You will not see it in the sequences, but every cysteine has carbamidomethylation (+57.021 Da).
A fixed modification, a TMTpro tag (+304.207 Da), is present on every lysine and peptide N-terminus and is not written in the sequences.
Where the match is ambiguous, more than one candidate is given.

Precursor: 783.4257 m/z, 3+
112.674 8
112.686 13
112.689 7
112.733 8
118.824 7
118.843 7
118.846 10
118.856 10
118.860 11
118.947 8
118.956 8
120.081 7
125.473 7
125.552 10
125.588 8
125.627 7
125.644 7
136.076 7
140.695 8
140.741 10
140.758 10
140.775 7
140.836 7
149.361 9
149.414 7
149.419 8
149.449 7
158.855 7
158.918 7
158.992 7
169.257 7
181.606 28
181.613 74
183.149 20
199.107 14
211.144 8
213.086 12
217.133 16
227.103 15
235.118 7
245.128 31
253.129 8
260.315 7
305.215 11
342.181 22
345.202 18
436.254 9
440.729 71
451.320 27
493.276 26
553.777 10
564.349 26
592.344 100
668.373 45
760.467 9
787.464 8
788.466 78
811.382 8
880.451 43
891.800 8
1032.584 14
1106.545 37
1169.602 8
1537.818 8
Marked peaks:
imm(F): 120.08
internal PI-CO: 183.15
internal PE-CO: 199.11
internal PI: 211.14
internal PD: 213.09
internal PF-CO: 217.13
internal PE: 227.10
internal PF: 245.13
cleaved tag: 305.22
internal PFP: 342.18
b(1): 436.25
y(5)²⁺: 440.73
y(1): 451.32
b(2): 493.28
y(7)²⁺: 553.78
a(3): 564.35
b(3): 592.34
y(3): 668.37
a(5): 760.47
b(5): 788.47
y(5): 880.45
b(7): 1032.58
y(7): 1106.55
Possible identities:
- MGVPVPFPIPEPDGCK (0.99)
Formula: C95[13C]14H172N20[15N]4O28S2; Monoisotopic mass: 2347.2565 Da; Error: -0.5 ppm; Matched intensity: 60%; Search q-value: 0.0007; From protein: NPC intracellular cholesterol transporter 2 (NPC2, P61916); Position in protein: 79-94; Protein's organism: Homo sapiens; Precursor neutral mass: 2347.255 Da; Order not shown by the fragments: P4-V5, P6-F7, P8-I9, P10-E11, P12-D13, G14-C15

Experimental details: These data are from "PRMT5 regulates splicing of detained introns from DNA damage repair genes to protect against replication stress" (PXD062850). The analysed material came from Homo sapiens. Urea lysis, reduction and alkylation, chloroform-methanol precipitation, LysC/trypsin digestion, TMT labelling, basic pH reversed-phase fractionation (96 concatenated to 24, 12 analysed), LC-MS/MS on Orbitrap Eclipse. Recorded for this sample: material: Merkel cell carcinoma cells. Enzyme used for proteolysis: trypsin. Run on Orbitrap Eclipse, fragmented with HCD.